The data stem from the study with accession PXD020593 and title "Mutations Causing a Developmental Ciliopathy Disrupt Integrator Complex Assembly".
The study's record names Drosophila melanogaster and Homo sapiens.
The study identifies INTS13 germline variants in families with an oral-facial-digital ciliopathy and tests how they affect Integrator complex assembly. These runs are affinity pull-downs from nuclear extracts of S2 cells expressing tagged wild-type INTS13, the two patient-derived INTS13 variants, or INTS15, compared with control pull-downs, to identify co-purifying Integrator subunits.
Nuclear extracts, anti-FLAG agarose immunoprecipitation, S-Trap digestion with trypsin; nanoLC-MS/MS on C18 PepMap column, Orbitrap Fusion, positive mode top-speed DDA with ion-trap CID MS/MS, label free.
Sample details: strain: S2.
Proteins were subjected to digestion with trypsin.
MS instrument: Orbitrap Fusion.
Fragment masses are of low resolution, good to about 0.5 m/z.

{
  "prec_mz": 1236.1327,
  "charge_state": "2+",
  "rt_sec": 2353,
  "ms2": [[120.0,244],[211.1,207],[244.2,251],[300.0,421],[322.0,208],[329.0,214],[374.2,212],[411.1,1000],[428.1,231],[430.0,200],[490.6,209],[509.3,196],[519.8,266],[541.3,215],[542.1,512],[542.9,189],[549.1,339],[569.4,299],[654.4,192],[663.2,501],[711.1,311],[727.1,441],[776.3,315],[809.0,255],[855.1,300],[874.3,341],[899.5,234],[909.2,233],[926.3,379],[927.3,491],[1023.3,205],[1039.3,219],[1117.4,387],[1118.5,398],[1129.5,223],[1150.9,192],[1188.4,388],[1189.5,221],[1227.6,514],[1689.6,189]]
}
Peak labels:
120.0	F immonium
300.0	b4
322.0	y2
411.1	b5-NH3
428.1	b5
542.1	b6-NH3
542.9	b6-NH3 M+1
549.1	y4
663.2	y5
727.1	b8-NH3
776.3	y6
855.1	b9-NH3
926.3	b10-NH3
1039.3	b11-NH3
1117.4	y9
1188.4	y10
1189.5	y10 M+1
Possible sequences:
1) QGGGQMNAQAINLANNLLNNLFR - 90%
Modified residues: none
Theoretical neutral mass: 2470.2499 Da
Precursor mass error: +0.4 ppm